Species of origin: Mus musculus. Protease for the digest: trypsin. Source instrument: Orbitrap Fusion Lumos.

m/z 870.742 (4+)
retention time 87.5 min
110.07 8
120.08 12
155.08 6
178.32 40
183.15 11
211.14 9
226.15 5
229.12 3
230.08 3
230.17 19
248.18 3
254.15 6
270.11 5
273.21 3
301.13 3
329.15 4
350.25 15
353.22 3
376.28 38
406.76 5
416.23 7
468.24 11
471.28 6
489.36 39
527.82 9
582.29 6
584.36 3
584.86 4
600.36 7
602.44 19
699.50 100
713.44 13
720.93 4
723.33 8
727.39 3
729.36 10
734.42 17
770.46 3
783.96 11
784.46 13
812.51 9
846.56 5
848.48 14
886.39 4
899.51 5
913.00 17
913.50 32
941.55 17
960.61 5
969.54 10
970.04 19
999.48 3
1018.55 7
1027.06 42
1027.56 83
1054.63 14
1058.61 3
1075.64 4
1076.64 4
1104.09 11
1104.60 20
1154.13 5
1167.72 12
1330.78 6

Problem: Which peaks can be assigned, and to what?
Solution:
y_1+ +K[+229.1629] 376.28
y_2+ +L 489.36
y_3+ +L 602.44
y_4+ +P 699.50
y_4++ 350.25
y_5+ +F 846.56
y_6+ +N 960.61
y_7+ +D 1075.64
b_2+ +[+229.1629]-AD 416.23
b_4+ +IA 600.36
b_5+ +L 713.44
b_6+ +V 812.51
b_7+ +E 941.55
b_8+ +L 1054.63
b_9+ +L 1167.72
b_10+ +Y 1330.78
b_11++ +H 734.42
b_12++ +V 783.96
b_13++ +E 848.48
b_14++ +E 913.00
b_15++ +L 969.54
b_16++ +D 1027.06
b_18++ +PG 1104.09
y_7-NH3+ 1058.61
a_1+ 273.21
internal PG 155.08
internal PL-CO 183.15
internal PL 211.14
internal DI 229.12
internal DN 230.08
internal PGV 254.15
internal DPG 270.11
internal YH 301.13
internal VDN 329.15
internal PGVV 353.22
internal PGVVD 468.24
internal PGVVDN 582.29
H immonium 110.07
F immonium 120.08
tag ion 230.17
b_12++ isotope 784.46
b_14++ isotope 913.50
b_15++ isotope 970.04
b_16++ isotope 1027.56
y_7+ isotope 1076.64
b_18++ isotope 1104.60

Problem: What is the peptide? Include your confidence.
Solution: [+229.1629]-ADIALVELLYHVEELDPGVVDNFPLLK[+229.1629]
Match confidence: very high, 99%

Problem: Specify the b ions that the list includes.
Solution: b2, b4, b5, b6, b7, b8, b9, b10, b11, b12, b13, b14, b15, b16 and b18.

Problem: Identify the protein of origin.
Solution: Glutathione S-transferase A3 (Gsta3, P30115), residues 156 to 182.

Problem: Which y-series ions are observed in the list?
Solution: y1, y2, y3, y4, y5, y6 and y7.